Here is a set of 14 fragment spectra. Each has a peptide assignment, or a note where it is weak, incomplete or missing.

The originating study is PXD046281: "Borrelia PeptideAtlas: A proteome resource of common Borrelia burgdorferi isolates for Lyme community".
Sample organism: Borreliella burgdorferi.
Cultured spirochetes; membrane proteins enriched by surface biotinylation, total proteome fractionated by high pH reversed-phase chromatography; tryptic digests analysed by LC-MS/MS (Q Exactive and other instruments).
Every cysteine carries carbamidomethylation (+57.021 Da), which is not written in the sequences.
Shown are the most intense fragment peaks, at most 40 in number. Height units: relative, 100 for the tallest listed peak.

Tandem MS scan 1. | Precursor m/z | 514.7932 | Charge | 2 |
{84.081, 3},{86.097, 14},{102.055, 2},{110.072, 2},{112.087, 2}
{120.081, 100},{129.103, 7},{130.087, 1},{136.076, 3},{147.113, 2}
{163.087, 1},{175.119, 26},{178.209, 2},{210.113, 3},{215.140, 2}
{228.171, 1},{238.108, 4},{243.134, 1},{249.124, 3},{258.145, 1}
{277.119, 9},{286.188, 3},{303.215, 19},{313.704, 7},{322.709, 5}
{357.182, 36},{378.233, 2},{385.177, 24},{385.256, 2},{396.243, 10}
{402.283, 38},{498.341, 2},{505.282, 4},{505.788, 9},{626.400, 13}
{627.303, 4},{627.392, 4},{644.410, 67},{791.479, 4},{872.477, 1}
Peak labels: none made
First choice: not identified

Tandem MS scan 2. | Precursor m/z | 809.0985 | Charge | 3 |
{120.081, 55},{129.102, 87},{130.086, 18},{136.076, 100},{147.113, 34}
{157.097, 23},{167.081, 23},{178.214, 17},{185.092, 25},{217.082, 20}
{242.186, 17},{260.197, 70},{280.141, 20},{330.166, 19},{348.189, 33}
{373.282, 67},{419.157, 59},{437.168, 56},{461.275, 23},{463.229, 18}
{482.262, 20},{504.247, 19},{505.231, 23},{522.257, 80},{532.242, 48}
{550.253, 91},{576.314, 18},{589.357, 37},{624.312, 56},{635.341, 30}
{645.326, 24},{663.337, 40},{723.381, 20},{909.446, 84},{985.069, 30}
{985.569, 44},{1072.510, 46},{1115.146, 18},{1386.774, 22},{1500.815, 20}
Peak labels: none made
First choice: no confident match

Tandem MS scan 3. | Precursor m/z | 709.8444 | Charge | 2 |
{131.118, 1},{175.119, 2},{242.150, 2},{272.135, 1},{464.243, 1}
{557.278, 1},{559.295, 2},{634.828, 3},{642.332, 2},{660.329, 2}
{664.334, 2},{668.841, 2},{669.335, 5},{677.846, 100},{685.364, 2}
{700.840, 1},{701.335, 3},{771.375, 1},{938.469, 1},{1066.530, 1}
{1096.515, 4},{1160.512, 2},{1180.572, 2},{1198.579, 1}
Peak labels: none made
First choice: not identified

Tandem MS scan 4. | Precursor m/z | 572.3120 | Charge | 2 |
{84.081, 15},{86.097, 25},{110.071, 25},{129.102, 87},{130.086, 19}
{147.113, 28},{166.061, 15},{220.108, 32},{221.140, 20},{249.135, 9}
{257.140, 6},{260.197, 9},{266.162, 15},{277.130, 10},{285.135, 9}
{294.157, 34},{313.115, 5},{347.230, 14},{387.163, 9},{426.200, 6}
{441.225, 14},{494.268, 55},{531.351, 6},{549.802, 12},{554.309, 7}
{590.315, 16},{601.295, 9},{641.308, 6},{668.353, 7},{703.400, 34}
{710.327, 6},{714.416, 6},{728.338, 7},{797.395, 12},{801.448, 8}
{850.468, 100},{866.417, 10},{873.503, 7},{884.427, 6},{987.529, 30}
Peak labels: none made
First choice: unidentified

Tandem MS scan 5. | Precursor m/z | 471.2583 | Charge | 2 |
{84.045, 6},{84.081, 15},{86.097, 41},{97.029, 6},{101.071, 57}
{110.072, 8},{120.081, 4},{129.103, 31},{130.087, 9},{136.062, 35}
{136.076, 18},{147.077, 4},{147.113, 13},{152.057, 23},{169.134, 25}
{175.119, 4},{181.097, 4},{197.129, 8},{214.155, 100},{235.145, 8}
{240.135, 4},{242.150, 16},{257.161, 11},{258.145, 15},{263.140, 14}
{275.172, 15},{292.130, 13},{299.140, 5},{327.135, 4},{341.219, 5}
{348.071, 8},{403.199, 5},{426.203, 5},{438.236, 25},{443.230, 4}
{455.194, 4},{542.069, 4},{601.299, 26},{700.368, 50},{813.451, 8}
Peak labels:
* 147.113 = y_1 +K
* 275.172 = y_2 +Q
* 601.299 = y_6
* 700.368 = y_7 +V
* 242.150 = b_2 +[+42.0106]-KA
* 341.219 = b_3 +V
* 129.103 = y_1-H2O
* 130.087 = y_1-NH3
* 257.161 = y_2-H2O
* 258.145 = y_2-NH3
* 214.155 = a_2
* 327.135 = internal PGDG
* 455.194 = internal PGDGQ
* 84.045 = immonium Q-NH3
* 84.081 = immonium K-NH3
* 101.071 = immonium Q
First choice: [+42.0106]-KAVPGDGQK - 0.98

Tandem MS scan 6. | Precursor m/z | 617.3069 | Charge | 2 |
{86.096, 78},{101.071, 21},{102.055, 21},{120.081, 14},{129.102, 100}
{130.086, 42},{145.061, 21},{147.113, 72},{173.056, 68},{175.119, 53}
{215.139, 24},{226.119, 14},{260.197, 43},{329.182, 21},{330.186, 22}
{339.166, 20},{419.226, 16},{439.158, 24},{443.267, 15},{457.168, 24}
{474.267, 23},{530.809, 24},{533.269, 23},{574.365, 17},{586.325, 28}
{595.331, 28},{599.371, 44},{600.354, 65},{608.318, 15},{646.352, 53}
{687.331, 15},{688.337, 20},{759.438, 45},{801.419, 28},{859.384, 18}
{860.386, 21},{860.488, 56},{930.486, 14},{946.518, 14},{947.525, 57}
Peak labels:
* 147.113 = y_1 +K
* 419.226 = y_4 +TGN
* 533.269 = y_5 +N
* 646.352 = y_6 +I
* 759.438 = y_7 +I
* 860.488 = y_8 +T
* 129.102 = y_1-H2O
* 130.086 = y_1-NH3
* 329.182 = internal INT
* 86.096 = immonium L/I
First choice: [+42.0106]-DN[+0.9840]TTIINTGNK - 0.70 / [+42.0106]-DNTTIINTGNK isolated at M+1 - 0.15
The extra dalton could be deamidation or an isotope peak.

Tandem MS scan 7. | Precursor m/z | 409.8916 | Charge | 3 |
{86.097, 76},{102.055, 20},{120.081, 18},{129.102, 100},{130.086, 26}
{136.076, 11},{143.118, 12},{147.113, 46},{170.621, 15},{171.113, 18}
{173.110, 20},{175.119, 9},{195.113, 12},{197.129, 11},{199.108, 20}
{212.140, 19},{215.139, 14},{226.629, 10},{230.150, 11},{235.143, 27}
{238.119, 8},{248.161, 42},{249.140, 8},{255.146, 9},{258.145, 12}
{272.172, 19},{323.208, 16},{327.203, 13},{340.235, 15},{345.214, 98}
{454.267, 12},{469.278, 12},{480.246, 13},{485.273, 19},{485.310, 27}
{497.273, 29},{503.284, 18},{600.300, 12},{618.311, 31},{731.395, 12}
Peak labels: none made
First choice: no peptide assigned

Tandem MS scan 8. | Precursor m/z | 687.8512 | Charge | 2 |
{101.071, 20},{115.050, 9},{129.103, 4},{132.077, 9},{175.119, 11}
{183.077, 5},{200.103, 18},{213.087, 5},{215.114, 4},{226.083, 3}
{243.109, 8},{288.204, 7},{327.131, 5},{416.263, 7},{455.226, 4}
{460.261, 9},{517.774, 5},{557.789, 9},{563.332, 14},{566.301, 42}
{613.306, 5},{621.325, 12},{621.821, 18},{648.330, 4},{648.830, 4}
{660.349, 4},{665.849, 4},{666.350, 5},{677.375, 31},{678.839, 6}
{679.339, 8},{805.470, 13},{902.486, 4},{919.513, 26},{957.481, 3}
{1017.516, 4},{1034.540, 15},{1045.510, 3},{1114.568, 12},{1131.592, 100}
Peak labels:
* 175.119 = y_1 +R
* 288.204 = y_2 +L
* 416.263 = y_3 +Q
* 563.332 = y_4 +F
* 677.375 = y_5 +N
* 805.470 = y_6 +K
* 919.513 = y_7 +N
* 460.261 = y_7^2+
* 1034.540 = y_8 +D
* 517.774 = y_8^2+
* 1131.592 = y_9 +P
* 566.301 = y_9^2+
* 660.349 = y_5-NH3
* 902.486 = y_7-NH3
* 1017.516 = y_8-NH3
* 1114.568 = y_9-NH3
* 557.789 = y_9-NH3^2+
* 621.325 = y_10-H2O^2+
* 621.821 = y_10-NH3^2+
* 213.087 = internal PD
* 327.131 = internal PDN
* 455.226 = internal PDNK
* 101.071 = immonium Q
First choice: [+42.0106]-AQPDNKNFQLR isolated at M+2 - 0.75 / [+42.0106]-AQ[+0.9840]PDNKNFQLR isolated at M+1 - 0.15
The extra dalton could be deamidation or an isotope peak.

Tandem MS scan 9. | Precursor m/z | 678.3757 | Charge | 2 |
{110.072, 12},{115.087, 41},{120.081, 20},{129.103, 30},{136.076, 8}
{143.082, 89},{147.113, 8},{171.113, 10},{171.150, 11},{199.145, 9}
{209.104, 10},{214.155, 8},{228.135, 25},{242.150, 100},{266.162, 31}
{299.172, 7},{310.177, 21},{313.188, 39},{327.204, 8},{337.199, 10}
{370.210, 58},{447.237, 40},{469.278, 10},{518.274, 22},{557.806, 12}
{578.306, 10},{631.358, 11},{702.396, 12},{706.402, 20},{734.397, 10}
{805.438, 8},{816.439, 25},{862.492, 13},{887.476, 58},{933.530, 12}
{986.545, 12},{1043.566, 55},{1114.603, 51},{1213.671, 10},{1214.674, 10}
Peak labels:
* 310.177 = y_2 +KY
* 447.237 = y_3 +H
* 518.274 = y_4 +A
* 631.358 = y_5 +L
* 702.396 = y_6 +A
* 816.439 = y_7 +N
* 887.476 = y_8 +A
* 986.545 = y_9 +V
* 1043.566 = y_10 +G
* 1114.603 = y_11 +A
* 557.806 = y_11^2+
* 1213.671 = y_12 +V
* 228.135 = internal VAG
* 299.172 = internal NAL
* 327.204 = internal VAGV
* 337.199 = internal AHK
* 370.210 = internal ANAL
* 110.072 = immonium H
* 136.076 = immonium Y
* 1214.674 = y_12 M+1
First choice: [+42.0106]-VVAGVANALAHKY isolated at M+1 - 0.90

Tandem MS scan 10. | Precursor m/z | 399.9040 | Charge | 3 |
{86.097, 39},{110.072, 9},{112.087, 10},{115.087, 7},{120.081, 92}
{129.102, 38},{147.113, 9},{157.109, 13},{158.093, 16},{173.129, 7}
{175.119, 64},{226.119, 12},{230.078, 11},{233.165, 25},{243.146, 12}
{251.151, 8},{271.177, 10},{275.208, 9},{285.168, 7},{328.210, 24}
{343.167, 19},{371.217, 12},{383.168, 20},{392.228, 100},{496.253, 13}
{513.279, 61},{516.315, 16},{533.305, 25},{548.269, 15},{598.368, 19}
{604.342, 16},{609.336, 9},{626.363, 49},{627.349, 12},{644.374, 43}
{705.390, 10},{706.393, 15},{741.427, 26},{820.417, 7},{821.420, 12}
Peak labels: none made
First choice: no peptide assigned

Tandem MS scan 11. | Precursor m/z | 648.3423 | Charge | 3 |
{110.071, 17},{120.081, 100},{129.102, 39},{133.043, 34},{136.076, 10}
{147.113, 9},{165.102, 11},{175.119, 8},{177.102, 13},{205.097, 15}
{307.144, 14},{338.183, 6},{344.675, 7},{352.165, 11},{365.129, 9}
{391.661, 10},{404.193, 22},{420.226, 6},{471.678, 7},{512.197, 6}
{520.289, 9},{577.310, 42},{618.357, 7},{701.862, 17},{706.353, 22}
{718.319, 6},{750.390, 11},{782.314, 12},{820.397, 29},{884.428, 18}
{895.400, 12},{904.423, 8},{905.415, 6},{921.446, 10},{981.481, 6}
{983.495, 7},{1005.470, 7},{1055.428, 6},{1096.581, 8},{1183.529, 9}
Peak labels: none made
First choice: none found

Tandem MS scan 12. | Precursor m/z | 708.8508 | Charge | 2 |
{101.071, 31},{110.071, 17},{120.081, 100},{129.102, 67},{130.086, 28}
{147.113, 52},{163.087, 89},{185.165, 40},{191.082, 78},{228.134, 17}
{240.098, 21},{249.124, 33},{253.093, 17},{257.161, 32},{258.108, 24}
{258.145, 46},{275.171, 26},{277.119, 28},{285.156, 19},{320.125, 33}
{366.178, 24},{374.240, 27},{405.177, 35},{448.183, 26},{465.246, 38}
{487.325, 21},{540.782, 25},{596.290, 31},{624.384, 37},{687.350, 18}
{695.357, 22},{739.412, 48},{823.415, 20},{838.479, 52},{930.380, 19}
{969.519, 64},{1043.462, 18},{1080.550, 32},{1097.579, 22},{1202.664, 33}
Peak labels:
* 147.113 = y_1 +K
* 275.171 = y_2 +Q
* 374.240 = y_3 +V
* 487.325 = y_4 +L
* 624.384 = y_5 +H
* 739.412 = y_6 +D
* 838.479 = y_7 +V
* 969.519 = y_8 +M
* 1097.579 = y_9 +Q
* 129.102 = y_1-H2O
* 130.086 = y_1-NH3
* 257.161 = y_2-H2O
* 258.145 = y_2-NH3
* 1080.550 = y_9-NH3
* 540.782 = y_9-NH3^2+
* 228.134 = internal VQ
* 240.098 = internal EQ-H2O
* 253.093 = internal DH
* 258.108 = internal EQ
* 366.178 = internal DHL
* 465.246 = internal VDHL
* 101.071 = immonium Q
* 110.071 = immonium H
* 120.081 = immonium F
First choice: [+42.0106]-FEQMVDHLVQK isolated at M+1 - 0.70 / [+42.0106]-FEQ[+0.9840]MVDHLVQK - 0.20
The extra dalton could be deamidation or an isotope peak.

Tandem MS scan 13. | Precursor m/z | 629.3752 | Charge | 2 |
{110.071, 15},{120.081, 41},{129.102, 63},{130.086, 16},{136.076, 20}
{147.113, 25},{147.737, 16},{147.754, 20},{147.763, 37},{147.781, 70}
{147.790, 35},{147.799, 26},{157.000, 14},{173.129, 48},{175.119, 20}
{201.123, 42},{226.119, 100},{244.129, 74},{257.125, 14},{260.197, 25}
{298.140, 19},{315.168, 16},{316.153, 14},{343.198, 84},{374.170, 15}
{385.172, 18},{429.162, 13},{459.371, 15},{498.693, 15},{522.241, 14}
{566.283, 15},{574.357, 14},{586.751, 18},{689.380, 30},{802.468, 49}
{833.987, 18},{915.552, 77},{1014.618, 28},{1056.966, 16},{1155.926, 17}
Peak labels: none made
First choice: no reliable match

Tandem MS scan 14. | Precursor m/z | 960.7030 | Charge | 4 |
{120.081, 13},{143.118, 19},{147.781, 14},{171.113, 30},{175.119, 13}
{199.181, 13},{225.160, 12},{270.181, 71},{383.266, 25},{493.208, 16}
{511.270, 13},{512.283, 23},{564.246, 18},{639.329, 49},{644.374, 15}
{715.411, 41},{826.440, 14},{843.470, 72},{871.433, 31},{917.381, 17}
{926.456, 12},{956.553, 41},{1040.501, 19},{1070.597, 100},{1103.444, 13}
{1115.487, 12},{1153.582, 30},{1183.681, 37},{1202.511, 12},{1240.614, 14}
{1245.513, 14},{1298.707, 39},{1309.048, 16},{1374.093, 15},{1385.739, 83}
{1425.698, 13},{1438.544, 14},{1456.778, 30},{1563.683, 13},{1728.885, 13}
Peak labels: none made
First choice: not identified